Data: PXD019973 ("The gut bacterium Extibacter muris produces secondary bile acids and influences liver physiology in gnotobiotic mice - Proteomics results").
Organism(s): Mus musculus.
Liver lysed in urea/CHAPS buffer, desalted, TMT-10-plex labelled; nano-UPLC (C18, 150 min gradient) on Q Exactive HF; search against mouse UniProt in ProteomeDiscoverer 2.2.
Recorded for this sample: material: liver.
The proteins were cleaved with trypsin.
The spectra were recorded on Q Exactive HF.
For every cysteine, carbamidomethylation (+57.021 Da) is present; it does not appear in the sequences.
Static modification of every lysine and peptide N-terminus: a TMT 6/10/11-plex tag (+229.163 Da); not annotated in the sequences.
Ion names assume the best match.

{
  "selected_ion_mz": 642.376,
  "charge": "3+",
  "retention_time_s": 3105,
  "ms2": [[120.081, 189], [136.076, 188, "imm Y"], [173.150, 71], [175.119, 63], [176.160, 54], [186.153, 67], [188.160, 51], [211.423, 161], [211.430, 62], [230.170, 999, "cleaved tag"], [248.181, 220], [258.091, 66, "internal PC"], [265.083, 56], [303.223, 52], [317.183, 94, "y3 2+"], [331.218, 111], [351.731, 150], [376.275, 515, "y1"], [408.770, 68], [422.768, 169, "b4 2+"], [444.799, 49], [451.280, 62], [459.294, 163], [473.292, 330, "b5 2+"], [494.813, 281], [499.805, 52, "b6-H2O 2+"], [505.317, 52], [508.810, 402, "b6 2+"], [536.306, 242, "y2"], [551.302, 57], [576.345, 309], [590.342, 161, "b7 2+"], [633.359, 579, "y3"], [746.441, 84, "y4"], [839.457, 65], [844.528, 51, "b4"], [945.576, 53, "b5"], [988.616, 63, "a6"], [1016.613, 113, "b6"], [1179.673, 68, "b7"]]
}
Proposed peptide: AKGETAYLPCK 0.99
Formula: C78[13C]12H148N17[15N]3O23S | Matched intensity: 64% | Bonds covered: 7 of 10 | Protein match: Coxsackievirus and adenovirus receptor homolog (Cxadr, P97792) | Residues: 32-42 | Species: Mus musculus | Observed mass: 1924.106 Da